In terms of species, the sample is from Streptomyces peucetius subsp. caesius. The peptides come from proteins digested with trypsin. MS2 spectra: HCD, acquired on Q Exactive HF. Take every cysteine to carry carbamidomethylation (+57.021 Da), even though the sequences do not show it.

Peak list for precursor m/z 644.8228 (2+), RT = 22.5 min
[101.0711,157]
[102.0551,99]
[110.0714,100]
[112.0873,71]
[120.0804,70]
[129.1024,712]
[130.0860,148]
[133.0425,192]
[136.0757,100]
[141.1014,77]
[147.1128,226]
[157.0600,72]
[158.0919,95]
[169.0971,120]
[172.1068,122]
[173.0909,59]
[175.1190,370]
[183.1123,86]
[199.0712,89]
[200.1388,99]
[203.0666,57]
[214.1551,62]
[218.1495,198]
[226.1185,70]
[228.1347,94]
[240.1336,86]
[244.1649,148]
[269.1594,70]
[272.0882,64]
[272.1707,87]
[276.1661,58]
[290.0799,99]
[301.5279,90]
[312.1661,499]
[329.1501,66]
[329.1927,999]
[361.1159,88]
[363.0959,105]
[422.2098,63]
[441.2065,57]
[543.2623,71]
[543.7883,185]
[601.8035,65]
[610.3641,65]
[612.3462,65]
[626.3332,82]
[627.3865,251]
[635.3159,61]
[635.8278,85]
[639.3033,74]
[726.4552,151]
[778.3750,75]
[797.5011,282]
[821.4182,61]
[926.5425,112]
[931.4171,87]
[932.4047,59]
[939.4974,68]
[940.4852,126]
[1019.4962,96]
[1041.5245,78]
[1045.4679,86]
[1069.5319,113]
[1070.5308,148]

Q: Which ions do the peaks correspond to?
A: 147.11 = y1, 244.16 = y2, 627.39 = y5, 726.46 = y6, 797.50 = y7, 926.54 = y8, 543.79 = y9^2+, 203.07 = b2, 363.10 = b3, 931.42 = b8, 1045.47 = b9, 129.10 = y1-18, 130.09 = y1-17, 610.36 = y5-17, 1069.53 = y9-17, 361.12 = int. CEA, 102.06 = imm. E, 112.09 = imm. R-17, 133.04 = imm. C(cam), 1070.53 = y9-17 isotope

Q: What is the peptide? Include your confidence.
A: SDCEAVLRNPK (99%)

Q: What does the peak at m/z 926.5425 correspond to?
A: m/z 926.5425 = y8; the last 8 residues (EAVLRNPK), charge 1+.

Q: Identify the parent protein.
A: Putative cytochrome P450 (cyp0831, Q70AR7), residues 48 to 58.

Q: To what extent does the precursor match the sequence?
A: The theoretical value, m/z 644.8193, yields a relative error of +5.4 ppm.

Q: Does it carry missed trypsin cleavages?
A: The chain stayed uncut after R8, which makes 1.